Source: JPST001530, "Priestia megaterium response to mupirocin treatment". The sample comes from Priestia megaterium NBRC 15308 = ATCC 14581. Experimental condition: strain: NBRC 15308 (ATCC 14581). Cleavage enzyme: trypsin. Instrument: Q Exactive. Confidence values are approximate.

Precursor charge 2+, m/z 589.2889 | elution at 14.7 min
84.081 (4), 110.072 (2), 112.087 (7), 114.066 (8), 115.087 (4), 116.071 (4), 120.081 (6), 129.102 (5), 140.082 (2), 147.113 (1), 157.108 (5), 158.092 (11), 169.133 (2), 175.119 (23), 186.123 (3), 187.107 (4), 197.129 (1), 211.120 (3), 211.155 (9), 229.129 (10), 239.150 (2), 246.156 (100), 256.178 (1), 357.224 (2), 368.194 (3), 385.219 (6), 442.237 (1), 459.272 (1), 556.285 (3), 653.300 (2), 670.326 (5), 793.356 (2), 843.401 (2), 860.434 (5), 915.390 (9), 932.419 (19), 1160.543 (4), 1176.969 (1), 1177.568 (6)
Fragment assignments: y1+ 175.12; y2+ 246.16; y7+ 793.36; b2+ 256.18; b3+ 385.22; b4+ 442.24; b5+ 556.29; b6+ 670.33; b8+ 932.42; y1-H2O+ 157.11; y1-NH3+ 158.09; y2-NH3+ 229.13; b2-NH3+ 239.15; b3-NH3+ 368.19; b6-NH3+ 653.30; b8-NH3+ 915.39; a3+ 357.22; p+ 1177.57; immonium R-NH3 112.09; immonium F 120.08
Suggested sequence: RVEGNNFDAR (prob. 99%)
PTMs: none
Precursor mass error: -0.3 ppm
Backbone bonds with an ion: 7 of 9
Taxon: Priestia megaterium
Observed mass: 1176.563 Da
Order not fixed by the main ion series: R1-V2, F7-D8